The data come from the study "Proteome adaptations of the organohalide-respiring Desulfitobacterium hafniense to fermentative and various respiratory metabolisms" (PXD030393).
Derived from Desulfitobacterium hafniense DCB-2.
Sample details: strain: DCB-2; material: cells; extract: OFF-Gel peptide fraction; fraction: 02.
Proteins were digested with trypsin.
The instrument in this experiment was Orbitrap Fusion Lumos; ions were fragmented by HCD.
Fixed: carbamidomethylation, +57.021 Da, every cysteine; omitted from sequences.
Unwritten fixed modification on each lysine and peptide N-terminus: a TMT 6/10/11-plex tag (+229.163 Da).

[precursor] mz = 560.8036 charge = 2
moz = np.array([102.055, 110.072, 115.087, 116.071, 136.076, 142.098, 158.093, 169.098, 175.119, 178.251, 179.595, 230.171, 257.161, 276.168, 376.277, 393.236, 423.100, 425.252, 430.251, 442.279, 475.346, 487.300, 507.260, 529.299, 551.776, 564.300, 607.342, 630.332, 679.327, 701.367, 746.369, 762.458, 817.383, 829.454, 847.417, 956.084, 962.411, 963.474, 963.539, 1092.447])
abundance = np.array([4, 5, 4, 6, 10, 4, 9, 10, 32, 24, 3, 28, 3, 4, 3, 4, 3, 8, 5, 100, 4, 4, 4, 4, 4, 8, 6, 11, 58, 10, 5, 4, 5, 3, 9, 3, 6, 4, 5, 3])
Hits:
#1 YGNDPAVR (confidence 0.95)
Modifications: only the fixed ones
Elemental formula: C46[13C]4H78N13[15N]O15
Error: +4.5 ppm
Explained intensity: 65%
Backbone bonds with an ion: 5 of 7
Source protein: Helicase domain protein (Dhaf_0637, B8FV56)
Position in protein: 660-667
Measured neutral mass: 1119.593 Da
Order not shown by the fragments: G2-N3, P5-A6
Marked peaks:
175.12	y1
442.28	y4
393.24	b1
564.30	b3
679.33	b4
847.42	b6
158.09	y1-NH3
257.16	y2-NH3
425.25	y4-NH3
169.10	internal-PA
136.08	imm. Y
230.17	tag ion